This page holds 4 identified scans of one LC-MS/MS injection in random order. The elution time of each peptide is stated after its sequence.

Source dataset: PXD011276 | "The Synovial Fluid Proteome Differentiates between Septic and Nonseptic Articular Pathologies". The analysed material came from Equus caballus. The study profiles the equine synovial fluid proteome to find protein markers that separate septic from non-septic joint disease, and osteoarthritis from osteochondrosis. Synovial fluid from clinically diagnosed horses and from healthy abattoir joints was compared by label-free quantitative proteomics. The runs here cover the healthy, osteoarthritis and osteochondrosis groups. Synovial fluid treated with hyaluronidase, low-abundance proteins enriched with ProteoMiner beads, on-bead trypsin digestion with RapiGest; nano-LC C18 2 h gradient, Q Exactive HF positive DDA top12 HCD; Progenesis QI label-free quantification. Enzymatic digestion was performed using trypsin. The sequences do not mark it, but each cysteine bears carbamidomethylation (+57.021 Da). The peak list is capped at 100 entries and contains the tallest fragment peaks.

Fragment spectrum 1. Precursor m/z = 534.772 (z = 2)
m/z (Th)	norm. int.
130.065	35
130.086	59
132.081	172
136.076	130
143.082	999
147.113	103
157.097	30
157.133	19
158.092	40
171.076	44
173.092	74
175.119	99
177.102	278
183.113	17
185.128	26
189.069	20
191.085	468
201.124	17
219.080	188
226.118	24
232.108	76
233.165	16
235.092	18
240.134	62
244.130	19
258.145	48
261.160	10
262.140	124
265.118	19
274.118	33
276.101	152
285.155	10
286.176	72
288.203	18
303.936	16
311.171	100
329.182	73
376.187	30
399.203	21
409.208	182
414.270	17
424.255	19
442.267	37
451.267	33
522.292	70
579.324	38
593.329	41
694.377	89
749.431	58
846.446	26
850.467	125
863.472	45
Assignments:
* 147.113 = y(1) +K
* 262.140 = y(2) +D
* 409.208 = y(3) +F
* 522.292 = y(4) +L
* 593.329 = y(5) +A
* 694.377 = y(6) +T
* 850.467 = y(8) +GV
* 219.080 = b(2) +SM
* 276.101 = b(3) +G
* 130.086 = y(1)-17
* 244.130 = y(2)-18
* 191.085 = a(2)
* 240.134 = int GVT-18
* 258.145 = int GVT
* 286.176 = int TAL
* 329.182 = int GVTA
* 376.187 = int LFD
Best candidate: SMGVTALFDK
Estimated probability: 99%
RT (min): 45.3

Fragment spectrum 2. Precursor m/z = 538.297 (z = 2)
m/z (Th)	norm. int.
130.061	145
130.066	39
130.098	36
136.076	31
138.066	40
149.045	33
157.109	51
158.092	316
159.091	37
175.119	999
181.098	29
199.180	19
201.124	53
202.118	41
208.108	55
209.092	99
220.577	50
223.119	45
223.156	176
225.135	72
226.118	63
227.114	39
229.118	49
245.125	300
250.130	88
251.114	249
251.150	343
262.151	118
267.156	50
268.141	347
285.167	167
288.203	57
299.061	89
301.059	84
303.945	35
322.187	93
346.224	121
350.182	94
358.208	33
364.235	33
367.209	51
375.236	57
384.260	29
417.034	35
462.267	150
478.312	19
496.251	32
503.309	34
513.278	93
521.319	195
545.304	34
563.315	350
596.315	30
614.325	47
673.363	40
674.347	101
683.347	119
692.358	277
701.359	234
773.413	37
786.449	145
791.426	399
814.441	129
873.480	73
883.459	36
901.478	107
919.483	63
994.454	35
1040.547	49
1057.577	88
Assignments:
* 175.119 = y(1) +R
* 262.151 = y(2) +S
* 375.236 = y(3) +I
* 462.267 = y(4) +S
* 563.315 = y(5) +T
* 692.358 = y(6) +E
* 791.426 = y(7) +V
* 285.167 = b(2) +QR
* 513.278 = b(4) +VE
* 614.325 = b(5) +T
* 701.359 = b(6) +S
* 814.441 = b(7) +I
* 901.478 = b(8) +S
* 157.109 = y(1)-18
* 158.092 = y(1)-17
* 245.125 = y(2)-17
* 358.208 = y(3)-17
* 545.304 = y(5)-18
* 674.347 = y(6)-18
* 773.413 = y(7)-18
* 267.156 = b(2)-18
* 268.141 = b(2)-17
* 367.209 = b(3)-17
* 496.251 = b(4)-17
* 596.315 = b(5)-18
* 683.347 = b(6)-18
* 883.459 = b(8)-18
* 673.363 = a(6)
* 786.449 = a(7)
* 873.480 = a(8)
* 201.124 = int SI
* 229.118 = int VE
Best candidate: QRVETSISR
Estimated probability: 99%
RT (min): 16.0

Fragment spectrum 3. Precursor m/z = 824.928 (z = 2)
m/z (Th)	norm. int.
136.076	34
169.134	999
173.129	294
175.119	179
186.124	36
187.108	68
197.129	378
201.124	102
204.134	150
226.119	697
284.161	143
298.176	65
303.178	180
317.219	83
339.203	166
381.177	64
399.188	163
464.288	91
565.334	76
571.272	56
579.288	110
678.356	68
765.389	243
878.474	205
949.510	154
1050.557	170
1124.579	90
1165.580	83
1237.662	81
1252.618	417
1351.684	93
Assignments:
* 175.119 = y(1) +R
* 303.178 = y(2) +Q
* 579.288 = y(4) +FE
* 678.356 = y(5) +V
* 765.389 = y(6) +S
* 878.474 = y(7) +L
* 949.510 = y(8) +A
* 1050.557 = y(9) +T
* 1165.580 = y(10) +D
* 1252.618 = y(11) +S
* 1351.684 = y(12) +V
* 201.124 = b(2) +SL
* 298.176 = b(3) +P
* 173.129 = a(2)
* 169.134 = int PV-28
* 187.108 = int VS
* 197.129 = int PV
* 284.161 = int PVS
* 399.188 = int PVSD
* 571.272 = int PVSDTA
Best candidate: SLPVSDTALSVFEQR
Estimated probability: 99%
Likely also present: IAPQLSTEELTFLGK/2 at m/z 823.96, with y(2) 204.134, y(3) 317.219, y(4) 464.288, y(5) 565.334, y(10) 1124.579, y(11) 1237.662
RT (min): 54.2

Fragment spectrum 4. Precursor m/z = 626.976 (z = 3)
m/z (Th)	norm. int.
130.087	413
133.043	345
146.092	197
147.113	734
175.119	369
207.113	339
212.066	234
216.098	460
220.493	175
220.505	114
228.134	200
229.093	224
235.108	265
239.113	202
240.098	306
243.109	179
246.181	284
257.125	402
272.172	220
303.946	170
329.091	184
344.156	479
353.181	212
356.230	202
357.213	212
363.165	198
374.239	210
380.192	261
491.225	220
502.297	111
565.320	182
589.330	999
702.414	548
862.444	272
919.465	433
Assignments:
* 147.113 = y(1) +K
* 246.181 = y(2) +V
* 374.239 = y(3) +Q
* 502.297 = y(4) +Q
* 589.330 = y(5) +S
* 702.414 = y(6) +L
* 862.444 = y(7) +C
* 919.465 = y(8) +G
* 235.108 = b(2) +FS
* 363.165 = b(3) +Q
* 491.225 = b(4) +Q
* 130.087 = y(1)-17
* 356.230 = y(3)-18
* 357.213 = y(3)-17
* 207.113 = a(2)
* 216.098 = int SQ
* 228.134 = int LN
* 229.093 = int NN
* 243.109 = int NQ
* 257.125 = int QQ
* 344.156 = int SQQ
* 133.043 = C(cam) immonium
Best candidate: FSQQLNNQGCLSQQVK
Estimated probability: 99%
RT (min): 30.8